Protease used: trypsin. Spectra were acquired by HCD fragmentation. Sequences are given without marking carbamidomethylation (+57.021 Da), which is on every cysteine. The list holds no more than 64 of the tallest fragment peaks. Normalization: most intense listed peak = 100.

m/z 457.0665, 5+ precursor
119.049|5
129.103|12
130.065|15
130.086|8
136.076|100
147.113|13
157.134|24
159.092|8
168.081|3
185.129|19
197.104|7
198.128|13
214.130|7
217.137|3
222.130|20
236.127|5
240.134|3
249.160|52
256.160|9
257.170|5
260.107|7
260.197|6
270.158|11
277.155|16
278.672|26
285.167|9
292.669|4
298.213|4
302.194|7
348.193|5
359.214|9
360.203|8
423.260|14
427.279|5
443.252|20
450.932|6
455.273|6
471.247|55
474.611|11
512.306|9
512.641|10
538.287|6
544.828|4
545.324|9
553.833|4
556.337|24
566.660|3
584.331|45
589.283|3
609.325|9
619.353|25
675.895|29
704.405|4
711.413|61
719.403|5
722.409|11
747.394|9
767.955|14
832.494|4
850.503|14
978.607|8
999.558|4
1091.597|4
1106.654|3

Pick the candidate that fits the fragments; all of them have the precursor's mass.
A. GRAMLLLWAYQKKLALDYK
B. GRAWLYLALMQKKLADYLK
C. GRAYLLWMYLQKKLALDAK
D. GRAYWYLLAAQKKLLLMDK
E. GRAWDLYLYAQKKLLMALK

B = GRAWLYLALMQKKLADYLK. Per candidate, the matched b and y ions number 10 for A, 25 for B, 5 for C, 4 for D and 6 for E.

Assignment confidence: confident, 99%
Annotation:
ion	m/z
y1-H2O	129.103
y1-NH3	130.086
imm Y	136.076
y1	147.113
internal-LA-CO	157.134
imm W	159.092
internal-LA	185.129
b2-NH3	197.104
b2	214.130
b4++	236.127
internal-LY-CO	249.160
a3	257.170
internal-MQ	260.107
y2	260.197
internal-LY	277.155
b3	285.167
b5++	292.669
internal-LAL	298.213
internal-YLA	348.193
y3	423.260
a4	443.252
y11+++	450.932
b4	471.247
y12+++	474.611
y13+++	512.306
y13+++ isotope	512.641
y4	538.287
y9-H2O++	544.828
y9-NH3++	545.324
y9++	553.833
a5	556.337
y14+++	566.660
b5	584.331
y5	609.325
y10++	619.353
y11++	675.895
y6-H2O	704.405
y12++	711.413
a6	719.403
y6	722.409
b6	747.394
y13++	767.955
y7-H2O	832.494
y7	850.503
y8	978.607
y9	1106.654